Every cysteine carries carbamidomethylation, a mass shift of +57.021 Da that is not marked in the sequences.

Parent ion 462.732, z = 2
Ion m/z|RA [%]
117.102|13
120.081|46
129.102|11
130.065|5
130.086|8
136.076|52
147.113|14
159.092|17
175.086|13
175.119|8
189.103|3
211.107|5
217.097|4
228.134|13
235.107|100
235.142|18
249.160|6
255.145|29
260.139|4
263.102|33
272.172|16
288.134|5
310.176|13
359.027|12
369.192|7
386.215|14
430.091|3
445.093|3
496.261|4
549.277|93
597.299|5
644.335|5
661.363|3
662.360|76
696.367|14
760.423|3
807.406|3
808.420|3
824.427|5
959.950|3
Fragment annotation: {"235.107": "a2+", "549.277": "y4+", "662.360": "y5+", "136.076": "imm Y", "120.081": "imm F", "263.102": "b2+", "255.145": "y2-NH3+", "272.172": "y2+", "386.215": "y3+", "175.119": "y1+", "369.192": "y3-NH3+"}
Candidate: DFIYNPR, secure
Modified residues: none
Theoretical neutral mass: 923.4501 Da
Matched intensity: 69%
Bond coverage: 5 of 6
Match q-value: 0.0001
From protein: Sodium/potassium-transporting ATPase subunit beta (atp1b3b, Q9DGI4)
Protein positions: 17-23
Protein's organism: Danio rerio
Order not shown by the fragments: D1-F2

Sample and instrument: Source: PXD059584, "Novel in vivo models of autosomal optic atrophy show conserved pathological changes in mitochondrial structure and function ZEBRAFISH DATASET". The sample was obtained from Danio rerio. The sample: material: larval heads. Digestion: trypsin. Tandem mass spectra were obtained on Q Exactive. The peak lists were processed by MaxQuant, which moves fragments of known charge to their 1+ m/z.